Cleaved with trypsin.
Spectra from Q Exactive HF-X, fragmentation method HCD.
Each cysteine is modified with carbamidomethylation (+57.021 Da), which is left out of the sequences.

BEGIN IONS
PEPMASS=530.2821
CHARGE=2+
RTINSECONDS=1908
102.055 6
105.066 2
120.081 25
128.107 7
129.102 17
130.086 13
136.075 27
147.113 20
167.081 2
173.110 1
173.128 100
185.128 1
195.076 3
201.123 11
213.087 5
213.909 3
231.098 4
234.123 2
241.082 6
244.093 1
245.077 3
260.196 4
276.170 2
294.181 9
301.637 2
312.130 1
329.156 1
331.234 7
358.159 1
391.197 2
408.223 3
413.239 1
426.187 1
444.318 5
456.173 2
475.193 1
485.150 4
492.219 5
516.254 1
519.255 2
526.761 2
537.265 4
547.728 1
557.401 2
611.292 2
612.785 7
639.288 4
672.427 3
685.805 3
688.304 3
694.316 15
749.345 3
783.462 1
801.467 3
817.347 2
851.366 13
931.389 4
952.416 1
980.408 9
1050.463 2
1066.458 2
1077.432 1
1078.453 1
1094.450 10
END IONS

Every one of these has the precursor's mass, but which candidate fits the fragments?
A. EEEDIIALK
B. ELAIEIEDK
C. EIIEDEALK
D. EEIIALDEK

The answer is EEEDIIALK, option A. Per candidate, the matched b and y ions number 7 for A, 1 for B, 3 for C and 2 for D.

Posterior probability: 0.99
Matched peaks: 102.055: a1, 129.102: y1-H2O, 130.086: y1-NH3, 147.113: y1, 231.098: a2, 241.082: b2-H2O, 260.196: y2, 331.234: y3, 444.318: y4, 485.150: b4-H2O, 557.401: y5, 672.427: y6, 783.462: y7-H2O, 801.467: y7